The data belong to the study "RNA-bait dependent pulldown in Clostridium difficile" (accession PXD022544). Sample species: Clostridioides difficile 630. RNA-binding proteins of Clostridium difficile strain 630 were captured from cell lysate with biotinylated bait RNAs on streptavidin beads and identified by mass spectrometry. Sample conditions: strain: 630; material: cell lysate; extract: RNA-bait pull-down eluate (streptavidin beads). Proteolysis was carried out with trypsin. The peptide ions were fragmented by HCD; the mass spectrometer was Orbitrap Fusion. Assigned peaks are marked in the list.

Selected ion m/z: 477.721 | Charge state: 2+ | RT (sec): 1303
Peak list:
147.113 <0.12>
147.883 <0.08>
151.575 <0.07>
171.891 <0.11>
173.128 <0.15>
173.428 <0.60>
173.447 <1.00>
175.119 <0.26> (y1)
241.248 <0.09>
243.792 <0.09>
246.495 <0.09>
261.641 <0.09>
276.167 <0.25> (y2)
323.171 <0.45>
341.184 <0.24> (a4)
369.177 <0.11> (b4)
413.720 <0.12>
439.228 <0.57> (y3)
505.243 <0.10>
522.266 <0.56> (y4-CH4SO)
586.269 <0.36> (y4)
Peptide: (pyro)-QGTVM(ox)YTR
Match probability: 0.99
Competing matches: nothing close
Formula: C40H63N11O14S
Bond coverage: 4 of 7
Protein: Flagellar hook protein FlgE (flgE, Q18CZ4)
Protein positions: 107-114
Organism: Clostridioides difficile